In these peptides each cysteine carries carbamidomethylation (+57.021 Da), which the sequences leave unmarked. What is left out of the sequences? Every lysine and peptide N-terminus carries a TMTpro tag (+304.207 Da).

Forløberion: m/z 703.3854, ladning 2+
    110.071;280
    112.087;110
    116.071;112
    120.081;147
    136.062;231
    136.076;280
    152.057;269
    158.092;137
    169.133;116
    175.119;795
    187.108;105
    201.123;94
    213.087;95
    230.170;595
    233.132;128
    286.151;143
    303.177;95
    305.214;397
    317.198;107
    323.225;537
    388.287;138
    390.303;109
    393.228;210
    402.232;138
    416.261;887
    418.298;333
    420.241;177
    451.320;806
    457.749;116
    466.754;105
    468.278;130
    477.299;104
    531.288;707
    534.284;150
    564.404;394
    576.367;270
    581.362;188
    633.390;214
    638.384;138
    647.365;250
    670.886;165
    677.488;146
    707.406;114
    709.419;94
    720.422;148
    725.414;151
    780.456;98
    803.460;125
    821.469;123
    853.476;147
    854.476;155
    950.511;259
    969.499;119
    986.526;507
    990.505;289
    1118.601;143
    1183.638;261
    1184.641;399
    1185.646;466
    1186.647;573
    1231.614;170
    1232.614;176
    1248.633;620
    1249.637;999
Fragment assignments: y1 +R 175.119 | y2 +Q 303.177 | y3 +L 416.261 | y4 +D 531.288 | y8 986.526 | b1 +D 420.241 | b2 +N 534.284 | b3 +L 647.365 | b6 +LDD 990.505 | y1-17 158.092 | y2-17 286.151 | y7-18 854.476 | y8-17 969.499 | imm(R-17) 112.087 | cleaved tag 305.214
Peptide matches:
1. DNLLDDLQR [high]
Modifications: only the fixed ones
Precursor mass error: +2.1 ppm
Backbone bonds with an ion: 7 of 8
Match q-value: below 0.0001
Protein: Desmin (DES, P17661)
Location: 181-189
Precursor neutral mass: 1404.756 Da

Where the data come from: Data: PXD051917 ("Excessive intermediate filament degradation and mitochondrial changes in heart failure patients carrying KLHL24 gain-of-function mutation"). The analysed material came from Homo sapiens. Protease used: trypsin. Fragmentation: HCD; instrument: Orbitrap Exploris 480.